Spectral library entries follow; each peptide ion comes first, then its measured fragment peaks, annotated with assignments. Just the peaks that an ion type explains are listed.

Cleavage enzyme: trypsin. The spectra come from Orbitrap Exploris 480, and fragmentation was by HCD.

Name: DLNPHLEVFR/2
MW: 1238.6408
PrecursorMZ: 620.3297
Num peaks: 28
110.072 5 imm. H
175.120 9 y1
201.125 46 a2
207.126 5 int(PH-CO)
228.136 3 int(LN)
229.119 27 b2
235.120 16 int(PH)
343.163 10 b3
400.727 54 y6^2
421.258 8 y3
440.252 5 y7-H2O^2
449.253 95 y7^2
497.269 4 y8-H2O^2
497.764 9 y8-NH3^2
506.275 14 y8^2
549.282 3 a5
550.301 21 y4
560.250 4 b5-NH3
562.817 7 y9^2
577.278 6 b5
611.327 4 precursor-H2O^2
611.818 13 precursor-NH3^2
663.386 54 y5
690.366 3 b6
800.443 29 y6
819.399 3 b7
897.500 100 y7
1011.543 16 y8
Match confidence: 99%

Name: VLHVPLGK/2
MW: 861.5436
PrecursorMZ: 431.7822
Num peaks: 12
110.072 94 imm. H
129.103 63 y1-H2O
130.087 20 y1-NH3
147.114 15 y1
185.166 32 a2
204.135 21 y2
325.705 100 y6^2
350.220 39 b3
382.246 20 y7^2
414.274 88 y4
513.343 27 y5
650.404 45 y6
Match confidence: 99%

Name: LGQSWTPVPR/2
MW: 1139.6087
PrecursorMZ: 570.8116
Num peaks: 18
101.071 29 imm. Q
171.113 12 b2
186.088 6 int(GQ)
255.146 5 y2-NH3
272.172 27 y2
273.120 6 int(GQS)
299.171 16 b3
368.192 6 b4-H2O
386.205 10 b4
468.295 100 y4
476.756 24 y8-H2O^2
477.251 13 y8-NH3^2
755.422 60 y6
824.440 8 y7-H2O
842.454 96 y7
953.488 5 y8-NH3
970.518 8 y8
1027.534 32 y9
Match confidence: 99%

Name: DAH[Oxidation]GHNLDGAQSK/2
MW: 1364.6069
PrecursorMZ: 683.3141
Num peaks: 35
101.071 19 imm. Q
129.103 38 y1-H2O
130.087 12 y1-NH3
147.113 33 y1
216.136 19 y2-H2O
234.146 84 y2
344.196 12 y3-H2O
345.178 19 y3-NH3
362.205 17 y3
490.264 78 y5
502.715 11 b10^2
506.213 39 a5
513.754 20 y10^2
534.208 47 b5
581.768 29 y11-NH3^2
590.281 18 y11^2
605.291 49 y6
620.257 11 a6
625.800 37 y12^2
648.252 49 b6
674.308 62 precursor-H2O^2
674.803 100 precursor-NH3^2
718.376 38 y7
733.338 13 a7
761.337 40 b7
832.422 61 y8
859.341 11 b8-NH3
876.366 62 b8
933.384 22 b9
969.478 11 y9
976.433 10 a10
987.403 13 b10-NH3
1004.424 51 b10
1026.504 17 y10
1132.485 35 b11
Match confidence: 90%

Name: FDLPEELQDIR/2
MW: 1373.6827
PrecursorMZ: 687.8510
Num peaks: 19
120.081 13 imm. F
175.119 6 y1
199.108 5 int(PE-CO)
227.104 8 int(PE)
229.119 6 int(DL)
235.108 8 a2
263.103 36 b2
288.204 35 y2
356.147 6 int(PEE)
376.186 4 b3
500.259 66 y8^2
531.288 7 y4
556.803 9 y9^2
644.375 11 y5
712.315 9 int(PEELQD)
773.418 18 y6
902.459 18 y7
999.512 100 y8
1112.607 6 y9
Match confidence: 99%